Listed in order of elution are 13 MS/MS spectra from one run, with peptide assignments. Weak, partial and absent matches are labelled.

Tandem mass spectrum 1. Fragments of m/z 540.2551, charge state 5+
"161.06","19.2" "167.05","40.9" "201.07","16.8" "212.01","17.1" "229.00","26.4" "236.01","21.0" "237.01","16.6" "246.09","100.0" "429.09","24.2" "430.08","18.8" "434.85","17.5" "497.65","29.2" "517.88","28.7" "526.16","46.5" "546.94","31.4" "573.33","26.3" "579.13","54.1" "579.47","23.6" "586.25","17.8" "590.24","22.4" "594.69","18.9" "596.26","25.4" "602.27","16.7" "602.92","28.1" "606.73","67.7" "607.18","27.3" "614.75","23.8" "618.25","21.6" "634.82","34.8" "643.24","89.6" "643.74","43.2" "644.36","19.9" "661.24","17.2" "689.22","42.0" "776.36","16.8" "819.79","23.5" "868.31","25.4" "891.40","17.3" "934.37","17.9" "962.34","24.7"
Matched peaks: 596.26 y5 | 526.16 y8++ | 594.69 y9++ | 643.24 y10++ | 776.36 y12++ | 819.79 y13++ | 546.94 y13+++ | 868.31 y14++ | 579.47 y14+++ | 590.24 b4 | 891.40 b7 | 962.34 b8 | 246.09 a2 | 934.37 a8
Assignment: C[+57.0215]IC[+57.0215]RPGFAPSHEPHH[+57.0215]C[+57.0215]TPARPR (long shot); or C[+57.0215]IC[+57.0215]RPGFAPSHEPH[+57.0215]HC[+57.0215]TPARPR (long shot); or C[+57.0215]IC[+57.0215]RPGFAPSH[+57.0215]EPHHC[+57.0215]TPARPR (long shot)
The site of the modification is ambiguous.

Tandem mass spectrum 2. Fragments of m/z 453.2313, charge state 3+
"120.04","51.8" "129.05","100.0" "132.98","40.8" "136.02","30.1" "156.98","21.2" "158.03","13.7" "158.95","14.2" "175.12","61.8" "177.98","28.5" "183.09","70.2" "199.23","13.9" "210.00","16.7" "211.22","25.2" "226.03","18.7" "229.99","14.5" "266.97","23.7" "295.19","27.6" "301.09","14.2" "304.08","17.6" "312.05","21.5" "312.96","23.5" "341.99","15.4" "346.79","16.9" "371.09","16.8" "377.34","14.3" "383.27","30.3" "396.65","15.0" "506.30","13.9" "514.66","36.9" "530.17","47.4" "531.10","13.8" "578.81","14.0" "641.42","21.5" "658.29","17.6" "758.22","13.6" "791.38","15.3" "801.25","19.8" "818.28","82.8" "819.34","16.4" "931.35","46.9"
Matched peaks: 175.12 y1 | 312.05 y2 | 383.27 y3 | 530.17 y4 | 658.29 y5 | 818.28 y6 | 931.35 y7 | 514.66 y8++ | 578.81 y9++ | 801.25 y6-NH3 | 156.98 y1-H2O or y2++ | 120.04 Imm-F | 531.10 y4 isotope | 819.34 y6 isotope
Assignment: NSKPIC[+57.0215]QFAHR (near certain)
PTMs: carbamidomethylation on C6 | Explained intensity: 43%

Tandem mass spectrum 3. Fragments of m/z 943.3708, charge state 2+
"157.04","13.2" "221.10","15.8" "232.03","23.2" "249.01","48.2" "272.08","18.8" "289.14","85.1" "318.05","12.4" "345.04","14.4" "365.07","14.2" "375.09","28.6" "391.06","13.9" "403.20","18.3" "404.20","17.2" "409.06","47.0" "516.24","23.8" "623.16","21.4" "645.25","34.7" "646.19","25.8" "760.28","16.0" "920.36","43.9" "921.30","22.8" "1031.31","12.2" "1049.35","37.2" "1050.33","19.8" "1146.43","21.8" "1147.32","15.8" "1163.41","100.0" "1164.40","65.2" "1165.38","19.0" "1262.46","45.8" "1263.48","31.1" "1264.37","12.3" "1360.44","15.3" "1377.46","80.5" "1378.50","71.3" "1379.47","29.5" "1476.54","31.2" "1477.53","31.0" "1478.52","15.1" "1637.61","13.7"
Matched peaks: 289.14 y2 | 403.20 y3 | 516.24 y4 | 645.25 y5 | 760.28 y6 | 920.36 y7 | 1049.35 y8 | 1164.40 y9 | 1263.48 y10 | 1378.50 y11 | 1477.53 y12 | 1637.61 y13 | 249.01 b2 | 409.06 b3 | 623.16 b5 | 157.04 y1-H2O | 272.08 y2-NH3 | 1031.31 y8-H2O | 1146.43 y9-H2O | 1360.44 y11-H2O | 232.03 b2-NH3 | 391.06 b3-H2O | 221.10 a2 | 921.30 y7 isotope | 1050.33 y8 isotope | 1147.32 y9-H2O isotope | 1165.38 y9 isotope | 1264.37 y10 isotope | 1379.47 y11 isotope | 1478.52 y12 isotope
Assignment: M[+15.9949]TC[+57.0215]VDVN[+0.9840]EC[+57.0215]DELNNR (very likely)
PTMs: oxidation on M1, carbamidomethylation on C3, deamidation on N7 and carbamidomethylation on C9 | Explained intensity: 70%

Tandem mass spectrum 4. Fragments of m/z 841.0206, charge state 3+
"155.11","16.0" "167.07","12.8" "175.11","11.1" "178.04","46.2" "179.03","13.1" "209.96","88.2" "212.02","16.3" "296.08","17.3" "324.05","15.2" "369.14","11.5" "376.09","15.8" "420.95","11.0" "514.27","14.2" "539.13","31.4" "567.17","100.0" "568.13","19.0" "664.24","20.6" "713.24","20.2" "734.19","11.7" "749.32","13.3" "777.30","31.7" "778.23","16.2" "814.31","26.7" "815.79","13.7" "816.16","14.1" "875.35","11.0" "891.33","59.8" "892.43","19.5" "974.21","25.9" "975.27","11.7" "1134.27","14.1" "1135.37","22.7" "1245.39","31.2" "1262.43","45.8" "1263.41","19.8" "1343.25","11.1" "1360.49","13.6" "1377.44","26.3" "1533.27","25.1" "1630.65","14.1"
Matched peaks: 175.11 y1 | 376.09 y3 | 539.13 y4 | 713.24 y6 | 814.31 y7 | 974.21 y8 | 1134.27 y9 | 1262.43 y10 | 1377.44 y11 | 1630.65 y14 | 816.16 y14++ | 324.05 b2 | 567.17 b4 | 664.24 b5 | 777.30 b6 | 891.33 b7 | 1245.39 y10-NH3 | 514.27 b9-H2O++ | 167.07 a1 | 296.08 a2 | 749.32 a6 | 568.13 b4 isotope | 778.23 b6 isotope | 892.43 b7 isotope | 975.27 y8 isotope | 1263.41 y10 isotope
Assignment: H[+57.0215]EENPINPGVDQC[+57.0215]C[+57.0215]TSSYSNR (toss-up); or [+57.0215]-HEENPINPGVDQC[+57.0215]C[+57.0215]TSSYSNR (long shot); or HE[+57.0215]ENPINPGVDQC[+57.0215]C[+57.0215]TSSYSNR (long shot)
The site of the modification is ambiguous.

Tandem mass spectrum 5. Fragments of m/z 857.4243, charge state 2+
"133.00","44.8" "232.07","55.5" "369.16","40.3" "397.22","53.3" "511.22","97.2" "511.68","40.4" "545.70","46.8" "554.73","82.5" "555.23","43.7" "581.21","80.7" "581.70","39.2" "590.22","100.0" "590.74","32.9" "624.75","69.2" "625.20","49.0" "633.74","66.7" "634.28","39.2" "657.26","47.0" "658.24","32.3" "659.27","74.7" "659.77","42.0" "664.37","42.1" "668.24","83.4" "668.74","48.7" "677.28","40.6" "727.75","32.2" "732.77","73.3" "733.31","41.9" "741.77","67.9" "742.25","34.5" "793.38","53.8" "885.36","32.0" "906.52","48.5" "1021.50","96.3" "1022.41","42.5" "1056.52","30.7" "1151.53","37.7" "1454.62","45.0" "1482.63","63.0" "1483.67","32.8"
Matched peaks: 133.00 y1 | 232.07 y2 | 664.37 b5 | 793.38 b6 | 906.52 b7 | 1021.50 b8 | 511.22 b8++ | 554.73 b9++ | 590.22 b10++ | 633.74 b11++ | 677.28 b12++ | 1482.63 b13 | 1022.41 b8 isotope | 1483.67 b13 isotope
Assignment: [+57.0215]-IRISHELDSASSEVN (toss-up); or IRISH[+57.0215]ELDSASSEVN (long shot)
The site of the modification is ambiguous.

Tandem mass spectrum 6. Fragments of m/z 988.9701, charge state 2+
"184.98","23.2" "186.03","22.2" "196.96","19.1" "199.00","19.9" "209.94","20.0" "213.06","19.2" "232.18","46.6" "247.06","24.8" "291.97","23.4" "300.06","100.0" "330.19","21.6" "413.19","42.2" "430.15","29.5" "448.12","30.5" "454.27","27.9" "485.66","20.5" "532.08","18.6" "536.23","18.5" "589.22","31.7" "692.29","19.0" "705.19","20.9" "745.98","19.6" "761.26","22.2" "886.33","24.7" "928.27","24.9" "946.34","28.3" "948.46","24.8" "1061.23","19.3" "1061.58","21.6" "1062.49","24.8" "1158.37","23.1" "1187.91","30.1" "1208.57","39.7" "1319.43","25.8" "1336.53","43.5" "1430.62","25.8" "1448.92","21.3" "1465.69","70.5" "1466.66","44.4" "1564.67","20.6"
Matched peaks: 232.18 y2 | 589.22 y5 | 1061.58 y9 | 1208.57 y10 | 1336.53 y11 | 1465.69 y12 | 1564.67 y13 | 300.06 b3 | 413.19 b4 | 330.19 y3-NH3 | 1319.43 y11-NH3 | 1466.66 y12 isotope
Assignment: [+57.0215]-GGQLVEQFTQQDLEDGR (likely)

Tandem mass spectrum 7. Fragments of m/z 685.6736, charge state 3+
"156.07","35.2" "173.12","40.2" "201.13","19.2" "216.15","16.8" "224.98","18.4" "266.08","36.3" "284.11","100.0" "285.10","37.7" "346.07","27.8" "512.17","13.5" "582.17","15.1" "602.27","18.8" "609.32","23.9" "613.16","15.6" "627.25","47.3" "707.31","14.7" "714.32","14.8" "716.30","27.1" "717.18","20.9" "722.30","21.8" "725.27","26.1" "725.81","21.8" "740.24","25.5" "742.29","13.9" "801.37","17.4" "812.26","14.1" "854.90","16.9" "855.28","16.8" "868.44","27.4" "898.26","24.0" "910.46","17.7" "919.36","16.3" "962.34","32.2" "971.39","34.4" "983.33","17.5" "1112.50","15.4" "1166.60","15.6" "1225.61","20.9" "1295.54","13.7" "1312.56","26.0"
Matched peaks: 284.11 y2 | 512.17 y4 | 627.25 y5 | 740.24 y6 | 868.44 y7 | 983.33 y8 | 1112.50 y9 | 1225.61 y10 | 1312.56 y11 | 725.81 y12++ | 971.39 y16++ | 201.13 b2 | 266.08 y2-H2O | 609.32 y5-H2O | 722.30 y6-H2O | 716.30 y12-H2O++ | 812.26 b7-H2O | 173.12 a2 | 613.16 y10++ or y15-H2O+++ | 854.90 y14-NH3++ or y14-H2O++ | 919.36 y15-NH3++ or y15-H2O++
Assignment: LSQ[+0.9840]EFHSLEDKLDLDHK (likely); or LSQEFHSLEDKLDLDHK via the M+1 peak (long shot)
Either deamidation, or the instrument picked a heavier isotope.

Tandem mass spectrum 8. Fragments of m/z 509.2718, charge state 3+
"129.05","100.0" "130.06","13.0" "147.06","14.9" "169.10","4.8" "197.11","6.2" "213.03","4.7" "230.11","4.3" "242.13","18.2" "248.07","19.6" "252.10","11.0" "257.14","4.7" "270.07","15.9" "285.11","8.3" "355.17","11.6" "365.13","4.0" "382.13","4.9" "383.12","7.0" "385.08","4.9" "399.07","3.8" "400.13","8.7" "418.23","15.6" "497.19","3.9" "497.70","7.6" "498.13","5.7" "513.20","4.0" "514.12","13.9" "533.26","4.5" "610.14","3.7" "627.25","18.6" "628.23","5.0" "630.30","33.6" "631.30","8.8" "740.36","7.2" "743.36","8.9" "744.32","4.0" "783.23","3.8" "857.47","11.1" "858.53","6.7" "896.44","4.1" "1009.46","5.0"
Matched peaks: 147.06 y1 | 248.07 y2 | 418.23 y4 | 533.26 y5 | 630.30 y6 | 743.36 y7 | 857.47 y8 | 270.07 b2 | 385.08 b3 | 783.23 b6 | 896.44 b7 | 497.19 b8++ | 230.11 y2-H2O | 400.13 y4-H2O | 252.10 b2-H2O | 383.12 b6-H2O++ | 242.13 a2 | 129.05 a1 or y1-H2O | 631.30 y6 isotope | 744.32 y7 isotope | 858.53 y8 isotope
Assignment: [+57.0215]-VLDFHNLPDGITK (likely)

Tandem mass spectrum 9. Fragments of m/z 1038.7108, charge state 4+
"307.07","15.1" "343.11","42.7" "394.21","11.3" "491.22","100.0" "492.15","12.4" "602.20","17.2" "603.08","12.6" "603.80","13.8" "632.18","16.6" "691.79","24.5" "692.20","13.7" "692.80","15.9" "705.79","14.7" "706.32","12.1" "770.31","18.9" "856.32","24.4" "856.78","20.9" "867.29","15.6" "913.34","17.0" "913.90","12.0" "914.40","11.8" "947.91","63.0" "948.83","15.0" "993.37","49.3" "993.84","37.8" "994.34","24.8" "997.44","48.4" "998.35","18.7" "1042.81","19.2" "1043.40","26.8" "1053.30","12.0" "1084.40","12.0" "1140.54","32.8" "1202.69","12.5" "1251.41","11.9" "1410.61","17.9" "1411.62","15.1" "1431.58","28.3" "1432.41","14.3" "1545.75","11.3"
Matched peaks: 307.07 y2 | 394.21 y3 | 491.22 y4 | 867.29 y7 | 1053.30 y9 | 1140.54 y10 | 1431.58 y12 | 343.11 b3 | 997.44 b10 | 602.20 y5-NH3 | 1251.41 y11-NH3 | 492.15 y4 isotope | 998.35 b10 isotope | 1432.41 y12 isotope
Assignment: RADPSAQTGIC[+57.0215]M[+57.0215]AVEGDNC[+57.0215]VFDGVIYQSGETFQPSC[+57.0215]K (long shot); or RADPSAQTGIC[+57.0215]MAVEGDNC[+57.0215]VFD[+57.0215]GVIYQSGETFQPSC[+57.0215]K (long shot); or RADPSAQTGIC[+57.0215]MAVEGD[+57.0215]NC[+57.0215]VFDGVIYQSGETFQPSC[+57.0215]K (long shot); or [+57.0215]-RADPSAQTGIC[+57.0215]MAVEGDNC[+57.0215]VFDGVIYQSGETFQPSC[+57.0215]K (long shot)
The site of the modification is ambiguous.

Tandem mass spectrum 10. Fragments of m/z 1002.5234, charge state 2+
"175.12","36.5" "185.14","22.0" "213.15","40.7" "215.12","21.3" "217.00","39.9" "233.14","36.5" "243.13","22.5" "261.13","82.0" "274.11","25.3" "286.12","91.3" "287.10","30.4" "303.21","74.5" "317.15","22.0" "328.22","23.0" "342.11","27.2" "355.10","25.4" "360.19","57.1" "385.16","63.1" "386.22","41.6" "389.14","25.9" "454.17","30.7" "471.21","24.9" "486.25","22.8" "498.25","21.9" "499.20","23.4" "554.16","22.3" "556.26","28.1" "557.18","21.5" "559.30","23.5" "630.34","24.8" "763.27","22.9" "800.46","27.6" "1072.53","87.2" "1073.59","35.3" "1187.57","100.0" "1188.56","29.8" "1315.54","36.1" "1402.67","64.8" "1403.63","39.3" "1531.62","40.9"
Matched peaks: 175.12 y1 | 317.15 y3 | 559.30 y5 | 630.34 y6 | 800.46 y8 | 1072.53 y11 | 1187.57 y12 | 1315.54 y13 | 1402.67 y14 | 1531.62 y15 | 261.13 b2 | 360.19 b3 | 499.20 y10-H2O++ | 243.13 b2-H2O | 342.11 b3-H2O | 233.14 a2 | 1073.59 y11 isotope | 1188.56 y12 isotope | 1403.63 y14 isotope
Assignment: LFVLESQN[+0.9840]GSQGLALEAAR (very likely); or LFVLESQNGSQ[+0.9840]GLALEAAR (long shot)
The site of the modification is ambiguous.
PTMs: deamidation on N8 | Explained intensity: 53%

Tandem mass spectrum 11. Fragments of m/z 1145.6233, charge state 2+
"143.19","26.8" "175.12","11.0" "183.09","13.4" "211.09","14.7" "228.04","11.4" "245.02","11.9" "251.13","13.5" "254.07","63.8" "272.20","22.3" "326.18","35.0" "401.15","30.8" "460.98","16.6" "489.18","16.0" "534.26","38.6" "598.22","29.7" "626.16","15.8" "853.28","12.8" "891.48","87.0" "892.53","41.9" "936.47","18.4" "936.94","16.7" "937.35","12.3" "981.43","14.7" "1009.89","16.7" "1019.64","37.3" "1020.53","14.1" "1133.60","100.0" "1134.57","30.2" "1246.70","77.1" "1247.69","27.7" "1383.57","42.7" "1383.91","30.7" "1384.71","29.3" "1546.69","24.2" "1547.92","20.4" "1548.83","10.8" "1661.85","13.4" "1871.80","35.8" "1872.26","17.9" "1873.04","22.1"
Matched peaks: 175.12 y1 | 534.26 y4 | 891.48 y7 | 1019.64 y8 | 1133.60 y9 | 1246.70 y10 | 1383.57 y11 | 1546.69 y12 | 1661.85 y13 | 1871.80 y15 | 936.47 y15++ | 1009.89 y16++ | 272.20 b2 | 254.07 b2-H2O | 401.15 b3-H2O | 143.19 a1 | 892.53 y7 isotope | 1020.53 y8 isotope | 1134.57 y9 isotope | 1247.69 y10 isotope
Assignment: [+57.0215]-LTFPLDYHLNQPFIFVLR (toss-up)

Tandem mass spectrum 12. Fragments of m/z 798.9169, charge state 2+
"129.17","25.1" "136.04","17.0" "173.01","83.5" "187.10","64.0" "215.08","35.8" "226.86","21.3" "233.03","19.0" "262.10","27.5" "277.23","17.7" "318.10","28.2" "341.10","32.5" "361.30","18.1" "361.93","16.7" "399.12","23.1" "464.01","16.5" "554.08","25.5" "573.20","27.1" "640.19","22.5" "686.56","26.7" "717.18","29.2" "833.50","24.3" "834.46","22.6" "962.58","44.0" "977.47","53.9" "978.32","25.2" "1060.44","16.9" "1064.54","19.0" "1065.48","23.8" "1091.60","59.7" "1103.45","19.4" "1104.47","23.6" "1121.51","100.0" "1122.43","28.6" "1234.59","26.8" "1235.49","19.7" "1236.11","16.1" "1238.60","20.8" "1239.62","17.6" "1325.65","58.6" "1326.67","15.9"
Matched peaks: 262.10 y2 | 361.30 y3 | 573.20 y5 | 686.56 y6 | 833.50 y7 | 962.58 y8 | 1091.60 y9 | 1238.60 y10 | 1325.65 y11 | 173.01 b1 | 341.10 b3-H2O | 1239.62 y10 isotope | 1326.67 y11 isotope
Assignment: [+43.0058]-EVSFEEFIVLVSR (very likely)
PTMs: carbamylation on the N-terminus | Explained intensity: 38%

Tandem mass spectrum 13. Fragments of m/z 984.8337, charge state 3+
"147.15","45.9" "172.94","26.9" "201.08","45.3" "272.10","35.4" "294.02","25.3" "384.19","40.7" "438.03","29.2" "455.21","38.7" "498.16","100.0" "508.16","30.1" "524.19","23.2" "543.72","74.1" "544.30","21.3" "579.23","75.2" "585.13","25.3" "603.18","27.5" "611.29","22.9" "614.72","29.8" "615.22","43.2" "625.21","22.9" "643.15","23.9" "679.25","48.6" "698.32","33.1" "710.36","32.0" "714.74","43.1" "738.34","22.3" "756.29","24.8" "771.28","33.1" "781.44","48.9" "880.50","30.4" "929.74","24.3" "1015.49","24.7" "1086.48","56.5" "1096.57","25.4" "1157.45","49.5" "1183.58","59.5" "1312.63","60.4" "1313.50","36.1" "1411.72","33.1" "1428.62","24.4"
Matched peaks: 147.15 y1 | 294.02 y2 | 498.16 y4 | 611.29 y5 | 710.36 y6 | 781.44 y7 | 880.50 y8 | 1096.57 y10 | 1183.58 y11 | 1312.63 y12 | 1411.72 y13 | 384.19 b4 | 455.21 b5 | 643.15 b7 | 756.29 b8 | 1015.49 b11 | 1157.45 b13 | 614.72 b14++ | 679.25 b15++ | 1428.62 b16 | 714.74 b16++ | 771.28 b17++ | 524.19 b6-H2O | 625.21 b7-H2O | 738.34 b8-H2O | 1086.48 b12 or b23++ | 1313.50 y12 isotope
Assignment: [+57.0215]-TGPAASTLSDGAAAEALVESSEVAVIGFFK (toss-up)

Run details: enzyme=trypsin. The spectra were recorded with HCD fragmentation. Low-resolution MS/MS; allow 0.5 m/z on fragment masses.